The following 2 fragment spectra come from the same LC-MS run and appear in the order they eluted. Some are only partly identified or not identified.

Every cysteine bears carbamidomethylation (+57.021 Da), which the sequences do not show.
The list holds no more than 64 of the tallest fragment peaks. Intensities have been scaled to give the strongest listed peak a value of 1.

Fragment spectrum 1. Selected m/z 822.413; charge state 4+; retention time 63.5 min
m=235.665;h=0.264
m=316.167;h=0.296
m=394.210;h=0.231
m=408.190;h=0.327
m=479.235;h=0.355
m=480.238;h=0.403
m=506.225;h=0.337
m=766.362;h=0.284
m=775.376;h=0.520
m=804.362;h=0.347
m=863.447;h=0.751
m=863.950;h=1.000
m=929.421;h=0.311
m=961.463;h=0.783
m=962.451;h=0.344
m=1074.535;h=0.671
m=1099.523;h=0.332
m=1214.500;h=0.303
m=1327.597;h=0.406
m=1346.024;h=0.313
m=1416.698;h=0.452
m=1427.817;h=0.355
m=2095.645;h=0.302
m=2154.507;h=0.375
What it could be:
1) FKPLAGTDEASLDSEPLVENVLWNGN(-nh3)MTKK (prob. 0.20)
2) FKPLAGTDEASLDSEPLVENVLWN(-nh3)GNMTKK (prob. 0.20)
Peak annotations for the first candidate: b9(2+) (480.238); y7 (775.376); y15(2+) (863.447); y15(2+) iso1 (863.950); y8 (961.463); y9 (1074.535); b11-H2O (1099.523); y12 (1416.698)

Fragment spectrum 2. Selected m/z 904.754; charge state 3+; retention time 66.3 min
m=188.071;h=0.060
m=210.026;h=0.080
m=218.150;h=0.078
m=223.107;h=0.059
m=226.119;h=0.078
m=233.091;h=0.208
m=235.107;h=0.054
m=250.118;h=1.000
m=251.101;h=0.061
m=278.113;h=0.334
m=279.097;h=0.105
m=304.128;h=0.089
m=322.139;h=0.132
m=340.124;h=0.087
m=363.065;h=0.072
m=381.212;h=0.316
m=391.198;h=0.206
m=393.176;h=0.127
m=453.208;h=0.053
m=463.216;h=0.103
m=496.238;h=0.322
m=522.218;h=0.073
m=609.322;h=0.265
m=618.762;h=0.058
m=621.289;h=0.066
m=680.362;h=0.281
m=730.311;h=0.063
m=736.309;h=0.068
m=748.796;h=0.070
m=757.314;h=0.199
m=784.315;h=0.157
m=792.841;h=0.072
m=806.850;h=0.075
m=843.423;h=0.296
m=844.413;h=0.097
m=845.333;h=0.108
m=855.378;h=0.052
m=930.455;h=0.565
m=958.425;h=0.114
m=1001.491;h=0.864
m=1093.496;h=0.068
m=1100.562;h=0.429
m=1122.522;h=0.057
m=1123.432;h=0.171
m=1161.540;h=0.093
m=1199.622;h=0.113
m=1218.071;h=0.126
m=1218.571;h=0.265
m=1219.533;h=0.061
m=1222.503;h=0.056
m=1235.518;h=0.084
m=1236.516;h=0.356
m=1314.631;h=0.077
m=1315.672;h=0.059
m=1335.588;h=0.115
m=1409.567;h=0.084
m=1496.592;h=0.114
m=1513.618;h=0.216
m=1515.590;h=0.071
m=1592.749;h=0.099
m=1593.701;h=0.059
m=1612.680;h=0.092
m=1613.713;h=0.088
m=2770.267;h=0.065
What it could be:
1) NYIN(-nh3)GGQFDKDYDVVASYAIDYAK (prob. 0.55)
2) NYINGGQ(-nh3)FDKDYDVVASYAIDYAK (prob. 0.15)
Peak annotations for the first candidate: y2 (218.150); internal-SY-CO (223.107); internal-SY-H2O (233.091); internal-YA (235.107); a2 (250.118); internal-SY (251.101); b2 (278.113); internal-DY (279.097); internal-ASY-H2O (304.128); internal-ASY (322.139); internal-N(-nh3)GGQ (340.124); y3 (381.212); b3 (391.198); internal-ASYA (393.176); internal-YAID (463.216); y4 (496.238); internal-DKDY (522.218); y5 (609.322); y6 (680.362); b7 (730.311); b13-NH3(2+) (748.796); b13(2+) (757.314); b14(2+) (806.850); y7 (843.423); y8 (930.455); y9 (1001.491); y10 (1100.562); y21(2+) (1161.540); y11 (1199.622); y22(2+) (1218.071); y22(2+) iso1 (1218.571); b11 (1235.518); b13-NH3 (1496.592); b13 (1513.618); y14 (1592.749); b14 (1612.680)

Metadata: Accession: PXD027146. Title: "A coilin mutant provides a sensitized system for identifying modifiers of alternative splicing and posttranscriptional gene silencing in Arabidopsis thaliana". Sample from Arabidopsis thaliana. Experimental condition: strain: Col-0; material: seedlings; time: 2 weeks old. Protease: trypsin. MS/MS on Q Exactive, fragmentation by HCD.